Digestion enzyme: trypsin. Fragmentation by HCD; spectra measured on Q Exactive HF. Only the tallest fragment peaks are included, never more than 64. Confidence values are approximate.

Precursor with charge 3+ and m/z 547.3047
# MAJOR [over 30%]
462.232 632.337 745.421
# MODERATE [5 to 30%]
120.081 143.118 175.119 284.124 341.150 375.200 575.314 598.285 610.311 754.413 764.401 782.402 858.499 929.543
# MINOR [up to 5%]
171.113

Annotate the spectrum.
175.119 -> y1 +R; 375.200 -> y3 +AE; 462.232 -> y4 +S; 575.314 -> y5 +L; 632.337 -> y6 +G; 745.421 -> y7 +L; 858.499 -> y8 +L; 929.543 -> y9 +A; 598.285 -> b7; 782.402 -> b9 +LA; 764.401 -> b9-H2O; 754.413 -> a9; 143.118 -> int. GL-CO; 171.113 -> int. GL; 284.124 -> int. PAD

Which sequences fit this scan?
  SGLGPADLALLGLSAER - 99%

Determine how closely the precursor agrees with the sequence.
-1.1 ppm, based on a calculated m/z of 547.3053.

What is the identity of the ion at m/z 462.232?
The identity of the m/z 462.232 peak is y4: the last 4 residues (SAER), charge 1+.